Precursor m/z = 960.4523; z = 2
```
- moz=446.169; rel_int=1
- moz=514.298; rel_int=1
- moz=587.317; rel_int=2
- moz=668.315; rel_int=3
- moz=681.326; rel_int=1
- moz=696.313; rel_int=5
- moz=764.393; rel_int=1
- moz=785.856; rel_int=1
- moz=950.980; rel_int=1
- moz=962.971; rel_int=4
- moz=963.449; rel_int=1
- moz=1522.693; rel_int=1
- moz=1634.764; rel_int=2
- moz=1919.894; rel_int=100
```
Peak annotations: 514.298: y(4) | 668.315: a(6) | 681.326: y(11)(2+) | 696.313: b(6) | 764.393: y(6) | 1634.764: y(13) | 1919.894: precursor
Sequences that fit:
* GIDIC[+57.0215]HPDTFSYPIER (strong)
Modifications: carbamidomethylation on C5; Chemical formula: C85H126N22O27S; Error: +0.9 ppm; Cleavages seen: 5 of 15

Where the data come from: Source organism: Homo sapiens. Experimental condition: strain: Caco-2; material: cells. The proteins had been digested by trypsin. Measured on Q Exactive. Note that fragments of known charge are reported as if singly charged.